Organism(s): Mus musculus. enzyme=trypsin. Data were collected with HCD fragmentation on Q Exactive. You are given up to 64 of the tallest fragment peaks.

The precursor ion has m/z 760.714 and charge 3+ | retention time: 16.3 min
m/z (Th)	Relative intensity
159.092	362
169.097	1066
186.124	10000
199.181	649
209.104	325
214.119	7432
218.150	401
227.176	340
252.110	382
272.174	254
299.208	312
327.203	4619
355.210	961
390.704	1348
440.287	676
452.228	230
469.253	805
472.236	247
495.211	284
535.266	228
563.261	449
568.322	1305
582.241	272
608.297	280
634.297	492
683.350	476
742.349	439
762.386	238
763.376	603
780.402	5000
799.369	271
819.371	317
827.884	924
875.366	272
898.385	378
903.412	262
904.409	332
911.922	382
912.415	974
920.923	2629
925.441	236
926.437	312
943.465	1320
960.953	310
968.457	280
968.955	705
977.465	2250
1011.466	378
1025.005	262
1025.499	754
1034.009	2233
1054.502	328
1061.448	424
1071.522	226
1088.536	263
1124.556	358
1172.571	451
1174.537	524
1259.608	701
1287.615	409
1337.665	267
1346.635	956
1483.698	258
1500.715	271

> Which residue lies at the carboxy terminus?
It is lysine (K).

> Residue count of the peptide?
Residues: 20.

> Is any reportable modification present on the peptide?
No.

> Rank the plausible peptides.
NVIIWGNHSSTQYPDVNHAK (confidence 99%)

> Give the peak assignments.
- 159.092: Imm-W
- 186.124: a2
- 199.181: int(II-CO)
- 209.104: int(HA)
- 214.119: b2
- 218.150: y2
- 227.176: int(II)
- 252.110: int(NH)
- 299.208: a3
- 327.203: b3
- 355.210: y3
- 390.704: y7++
- 440.287: b4
- 452.228: y4-NH3
- 469.253: y4
- 472.236: y8++
- 495.211: int(WGNH)
- 563.261: int(PDVNH)
- 568.322: y5
- 634.297: int(PDVNHA)
- 683.350: y6
- 742.349: y13++
- 762.386: y7-H2O
- 763.376: y7-NH3
- 780.402: y7
- 799.369: y14++
- 819.371: y15-NH3++
- 827.884: y15++
- 911.922: y16-H2O++
- 912.415: y16-NH3++
- 920.923: y16++
- 926.437: y8-NH3
- 943.465: y8
- 968.457: y17-H2O++
- 968.955: y17-NH3++
- 977.465: y17++
- 1025.005: y18-H2O++
- 1025.499: y18-NH3++
- 1034.009: y18++
- 1054.502: y9-NH3
- 1071.522: y9
- 1172.571: y10
- 1259.608: y11
- 1337.665: b12
- 1346.635: y12
- 1483.698: y13
- 1500.715: b13

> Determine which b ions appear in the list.
b2, b3, b4, b12 and b13.

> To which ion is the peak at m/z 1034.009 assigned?
The ion y18++ gives the peak at m/z 1034.009; it corresponds to the last 18 residues (IIWGNHSSTQYPDVNHAK), charge 2+.

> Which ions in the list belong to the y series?
y2, y3, y4, y5, y6, y7, y8, y9, y10, y11, y12, y13, y14, y15, y16, y17 and y18.

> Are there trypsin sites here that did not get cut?
None.